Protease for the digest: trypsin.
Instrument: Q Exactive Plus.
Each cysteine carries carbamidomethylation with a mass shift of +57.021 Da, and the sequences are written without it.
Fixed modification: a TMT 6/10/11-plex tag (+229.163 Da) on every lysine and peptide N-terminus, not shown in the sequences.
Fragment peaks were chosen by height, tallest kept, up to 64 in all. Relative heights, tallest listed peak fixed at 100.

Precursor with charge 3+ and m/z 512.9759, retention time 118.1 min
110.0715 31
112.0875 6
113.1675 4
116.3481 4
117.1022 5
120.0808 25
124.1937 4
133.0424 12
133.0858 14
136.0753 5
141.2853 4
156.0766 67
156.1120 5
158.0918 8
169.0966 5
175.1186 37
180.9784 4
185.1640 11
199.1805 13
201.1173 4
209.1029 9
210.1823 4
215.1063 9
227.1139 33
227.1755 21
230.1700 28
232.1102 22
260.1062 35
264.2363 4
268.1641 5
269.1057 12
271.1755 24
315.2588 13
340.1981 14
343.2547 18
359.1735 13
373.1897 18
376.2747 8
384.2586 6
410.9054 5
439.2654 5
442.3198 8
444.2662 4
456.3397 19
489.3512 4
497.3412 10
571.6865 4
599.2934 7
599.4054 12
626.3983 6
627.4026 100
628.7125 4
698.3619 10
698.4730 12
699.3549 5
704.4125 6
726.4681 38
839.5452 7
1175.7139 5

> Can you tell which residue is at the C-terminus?
That is histidine (H).

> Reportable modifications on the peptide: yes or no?
The answer is no.

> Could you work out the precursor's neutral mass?
A neutral mass of 1535.906 Da follows from (m/z − 1.00728) × 3.

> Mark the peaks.
627.4026 = b4, 156.0766 = y1, 726.4681 = b5, 260.1062 = int(VC), 227.1139 = y2, 110.0715 = H immonium, 230.1700 = cleaved tag, 232.1102 = int(VC-28), 456.3397 = b2, 373.1897 = int(LVC), 343.2547 = b1, 340.1981 = y3, 359.1735 = int(VCV), 315.2588 = a1, 698.4730 = a5, 599.4054 = a4, 133.0424 = C(cam) immonium, 698.3619 = y6, 209.1029 = y2-18, 599.2934 = y5, 839.5452 = b6, 439.2654 = y4

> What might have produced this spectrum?
- LLGNVLVCVLAH (almost certain)

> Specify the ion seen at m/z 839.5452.
The ion observed at m/z 839.5452 is b6. It represents the first 6 residues (LLGNVL), charge 1+.

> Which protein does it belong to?
Hemoglobin subunit beta (HBB, P60524), residues 105 to 116; number of other genes with the same peptide: 1.